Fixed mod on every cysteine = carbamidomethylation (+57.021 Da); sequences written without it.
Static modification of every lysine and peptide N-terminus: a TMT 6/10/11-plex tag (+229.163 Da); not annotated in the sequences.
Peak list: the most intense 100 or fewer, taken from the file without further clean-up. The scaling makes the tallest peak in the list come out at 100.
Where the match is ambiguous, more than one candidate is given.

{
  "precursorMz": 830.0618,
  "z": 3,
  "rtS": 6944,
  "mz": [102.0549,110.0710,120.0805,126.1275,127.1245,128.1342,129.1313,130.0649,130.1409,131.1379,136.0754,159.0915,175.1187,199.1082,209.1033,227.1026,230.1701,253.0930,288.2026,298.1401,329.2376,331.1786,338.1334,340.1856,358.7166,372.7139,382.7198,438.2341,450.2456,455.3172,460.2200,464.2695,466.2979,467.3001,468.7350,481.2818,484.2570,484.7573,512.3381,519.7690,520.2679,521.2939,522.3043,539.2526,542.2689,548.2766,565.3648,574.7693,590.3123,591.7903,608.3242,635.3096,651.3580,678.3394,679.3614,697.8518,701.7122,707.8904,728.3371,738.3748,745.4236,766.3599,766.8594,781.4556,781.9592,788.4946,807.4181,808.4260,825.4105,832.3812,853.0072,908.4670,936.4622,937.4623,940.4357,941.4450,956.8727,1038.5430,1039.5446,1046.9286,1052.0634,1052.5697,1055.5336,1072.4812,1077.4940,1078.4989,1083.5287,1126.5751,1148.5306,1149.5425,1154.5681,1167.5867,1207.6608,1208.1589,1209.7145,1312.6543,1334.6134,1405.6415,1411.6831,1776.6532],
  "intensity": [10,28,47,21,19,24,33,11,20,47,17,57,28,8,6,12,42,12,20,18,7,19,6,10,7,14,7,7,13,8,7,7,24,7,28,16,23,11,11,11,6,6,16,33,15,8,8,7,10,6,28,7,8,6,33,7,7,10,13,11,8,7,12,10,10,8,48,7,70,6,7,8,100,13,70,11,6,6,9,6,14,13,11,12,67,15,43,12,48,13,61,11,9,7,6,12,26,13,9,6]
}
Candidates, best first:
* SFGSAQEFAWAHDSSEYAIR, probability 99%
Formula: C109[13C]4H159N28[15N]O35; Theoretical neutral mass: 2487.1658 Da; Share of listed intensity explained: 70%; Bond coverage: 16 of 19; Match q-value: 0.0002; Organism: Felis catus; Order not fixed by the main ion series: S1-F2, S15-E16, Y17-A18
Fragment assignments:
| m/z | ion |
|---|---|
| 175.1187 | y1+ |
| 288.2026 | y2+ |
| 522.3043 | y4+ |
| 738.3748 | y6+ |
| 825.4105 | y7+ |
| 940.4357 | y8+ |
| 1077.4940 | y9+ |
| 539.2526 | y9++ |
| 1148.5306 | y10+ |
| 574.7693 | y10++ |
| 1334.6134 | y11+ |
| 1405.6415 | y12+ |
| 464.2695 | b2+ |
| 521.2939 | b3+ |
| 608.3242 | b4+ |
| 679.3614 | b5+ |
| 807.4181 | b6+ |
| 936.4622 | b7+ |
| 1083.5287 | b8+ |
| 1154.5681 | b9+ |
| 1411.6831 | b11+ |
| 832.3812 | b13++ |
| 590.3123 | b4-H2O+ |
| 766.3599 | b12-NH3++ |
| 908.4670 | a7+ |
| 1055.5336 | a8+ |
| 1126.5751 | a9+ |
| 209.1033 | internal AH |
| 253.0930 | internal HD |
| 102.0549 | Imm-E |
| 110.0710 | Imm-H |
| 120.0805 | Imm-F |
| 136.0754 | Imm-Y |
| 159.0915 | Imm-W |
| 230.1701 | whole tag |
| 126.1275 | reporter ion |
| 127.1245 | reporter ion |
| 128.1342 | reporter ion |
| 129.1313 | reporter ion |
| 130.1409 | reporter ion |
| 131.1379 | reporter ion |
| 766.8594 | b12-NH3++ isotope |
| 808.4260 | b6+ isotope |
| 937.4623 | b7+ isotope |
| 941.4450 | y8+ isotope |
| 1078.4989 | y9+ isotope |
| 1149.5425 | y10+ isotope |

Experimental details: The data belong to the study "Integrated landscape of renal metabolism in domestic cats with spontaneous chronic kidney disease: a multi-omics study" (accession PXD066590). The specimen is from Felis catus. Sample details: material: kidney medulla. The digest was prepared with trypsin. Run on Orbitrap Fusion Lumos.